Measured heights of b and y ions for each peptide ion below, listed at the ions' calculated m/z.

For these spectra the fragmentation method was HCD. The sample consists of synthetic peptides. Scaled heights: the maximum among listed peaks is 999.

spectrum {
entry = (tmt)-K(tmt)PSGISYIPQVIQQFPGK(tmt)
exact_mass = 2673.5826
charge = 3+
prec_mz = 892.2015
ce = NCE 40
Peak;mass/charge;rel_int;label
1;1370.799;20;y(10)
2;1304.798;90;b(8)
3;1191.714;180;b(7)
4;1145.688;30;y(8)
5;1046.620;40;y(7)
6;1028.651;160;b(6)
7;941.618;80;b(5)
8;933.536;60;y(6)
9;828.534;60;b(4)
10;805.477;80;y(5)
11;771.513;20;b(3)
12;765.458;40;b(10)^2+
13;701.429;10;b(9)^2+
14;677.418;280;y(4)
15;652.903;280;b(8)^2+
16;596.361;529;b(7)^2+
17;587.428;400;b(1)
18;573.348;70;y(8)^2+
19;530.350;999;y(3)
20;514.829;689;b(6)^2+
21;471.313;190;b(5)^2+
22;433.297;130;y(2)
23;414.771;90;b(4)^2+
24;386.260;20;b(3)^2+
25;376.276;210;y(1)
26;294.218;30;b(1)^2+
27;265.679;40;y(3)^2+
}

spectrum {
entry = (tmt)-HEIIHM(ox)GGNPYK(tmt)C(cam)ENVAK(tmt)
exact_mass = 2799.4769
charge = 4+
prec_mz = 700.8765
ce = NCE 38
Peak;mass/charge;rel_int;label
1;971.500;62;y(13)^2+
2;949.497;123;y(6)
3;897.982;715;y(12)^2+
4;869.472;111;y(11)^2+
5;859.499;111;b(5)
6;840.961;123;y(10)^2+
7;789.467;74;y(5)
8;783.939;839;y(9)^2+
9;735.413;123;y(8)^2+
10;722.440;999;b(4)
11;693.689;49;y(14)^3+
12;660.424;148;y(4)
13;653.881;197;y(7)^2+
14;617.814;136;b(9)^2+
15;609.356;777;b(3)
16;560.792;74;b(8)^2+
17;546.381;123;y(3)
18;532.281;49;b(7)^2+
19;503.771;111;b(6)^2+
20;496.272;518;b(2)
21;447.313;382;y(2)
22;430.253;506;b(5)^2+
23;376.276;234;y(1)
24;367.229;160;b(1)
25;361.724;49;b(4)^2+
26;305.182;62;b(3)^2+
}

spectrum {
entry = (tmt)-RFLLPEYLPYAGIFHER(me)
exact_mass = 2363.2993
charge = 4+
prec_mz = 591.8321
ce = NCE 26
Peak;mass/charge;rel_int;label
1;1261.751;20;b(8)
2;1103.563;90;y(9)
3;1006.510;60;y(8)
4;882.008;160;b(13)^2+
5;843.447;190;y(7)
6;825.466;579;b(12)^2+
7;803.407;30;y(13)^2+
8;796.956;120;b(11)^2+
9;772.410;250;y(6)
10;761.437;310;b(10)^2+
11;726.065;20;b(16)^3+
12;715.389;50;y(5)
13;679.905;40;b(9)^2+
14;631.379;999;b(8)^2+
15;602.305;440;y(4)
16;574.837;629;b(7)^2+
17;552.285;270;y(9)^2+
18;535.940;40;y(13)^3+
19;493.305;160;b(6)^2+
20;455.236;270;y(3)
21;422.227;170;y(7)^2+
22;386.709;140;y(6)^2+
23;380.258;20;b(4)^2+
24;358.198;60;y(5)^2+
25;318.177;30;y(2)
26;301.656;170;y(4)^2+
27;189.135;20;y(1)
}

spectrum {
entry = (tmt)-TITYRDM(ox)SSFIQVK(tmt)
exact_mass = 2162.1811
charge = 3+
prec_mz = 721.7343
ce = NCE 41
Peak;mass/charge;rel_int;label
1;1787.920;50;b(13)
2;1213.608;20;b(8)
3;1037.619;70;y(7)
4;979.541;30;b(6)
5;950.587;160;y(6)
6;863.555;110;y(5)
7;724.358;40;b(10)^2+
8;716.487;190;y(4)
9;708.413;210;b(4)
10;650.824;30;b(9)^2+
11;603.403;460;y(3)
12;563.792;10;b(7)^2+
13;545.350;400;b(3)
14;490.274;210;b(6)^2+
15;475.344;500;y(2)
16;444.302;280;b(2)
17;432.761;120;b(5)^2+
18;376.276;999;y(1)
19;331.218;330;b(1)
}

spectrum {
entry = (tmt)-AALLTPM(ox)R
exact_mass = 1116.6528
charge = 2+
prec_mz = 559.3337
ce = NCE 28
Peak;mass/charge;rel_int;label
1;943.548;180;b(7)
2;817.460;240;y(7)
3;746.423;130;y(6)
4;699.460;999;b(5)
5;633.339;170;y(5)
6;598.413;529;b(4)
7;520.255;140;y(4)
8;485.328;430;b(3)
9;419.207;140;y(3)
10;372.244;400;b(2)
11;301.207;490;b(1)
12;175.119;669;y(1)
}

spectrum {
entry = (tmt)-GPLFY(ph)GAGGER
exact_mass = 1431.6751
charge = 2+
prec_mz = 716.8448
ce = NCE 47
Peak;mass/charge;rel_int;label
1;1258.571;30;b(10)
2;1146.498;30;y(10)
3;1072.507;10;b(8)
4;1015.485;20;b(7)
5;944.448;130;b(6)
6;936.361;60;y(8)
7;887.427;80;b(5)
8;789.293;60;y(7)
9;644.397;579;b(4)
10;546.263;230;y(6)
11;497.328;729;b(3)
12;489.242;120;y(5)
13;418.204;220;y(4)
14;384.244;170;b(2)
15;361.183;160;y(3)
16;304.162;110;y(2)
17;287.192;789;b(1)
18;175.119;999;y(1)
}

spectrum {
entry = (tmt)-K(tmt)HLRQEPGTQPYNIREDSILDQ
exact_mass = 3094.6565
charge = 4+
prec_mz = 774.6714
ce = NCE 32
Peak;mass/charge;rel_int;label
1;1462.717;39;y(12)
2;1361.245;20;b(19)^2+
3;1202.601;39;y(10)
4;1088.558;39;y(9)
5;1004.560;39;b(13)^2+
6;983.870;627;b(21)^3+
7;975.474;39;y(8)
8;945.527;548;b(20)^3+
9;907.833;764;b(19)^3+
10;870.138;509;b(18)^3+
11;841.127;431;b(17)^3+
12;817.481;470;b(10)^2+
13;802.785;39;b(16)^3+
14;759.771;59;b(15)^3+
15;753.451;118;b(9)^2+
16;707.737;20;b(14)^3+
17;702.927;59;b(8)^2+
18;632.028;39;b(12)^3+
19;625.890;274;b(6)^2+
20;545.323;450;b(10)^3+
21;502.637;78;b(9)^3+
22;497.340;39;b(4)^2+
23;417.596;59;b(6)^3+
24;375.187;118;y(3)
25;294.218;20;b(1)^2+
26;262.103;999;y(2)
27;147.076;803;y(1)
}

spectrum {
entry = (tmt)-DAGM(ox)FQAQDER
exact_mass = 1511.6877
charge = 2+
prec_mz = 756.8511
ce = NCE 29
Peak;mass/charge;rel_int;label
1;1338.583;10;b(10)
2;1209.541;90;b(9)
3;1168.505;20;y(10)
4;1097.468;10;y(9)
5;1094.514;10;b(8)
6;966.455;20;b(7)
7;895.418;30;b(6)
8;893.411;20;y(7)
9;767.360;30;b(5)
10;746.343;20;y(6)
11;620.291;50;b(4)
12;618.284;30;y(5)
13;547.247;20;y(4)
14;473.256;40;b(3)
15;419.188;30;y(3)
16;416.234;80;b(2)
17;345.197;200;b(1)
18;304.162;999;y(2)
19;175.119;200;y(1)
}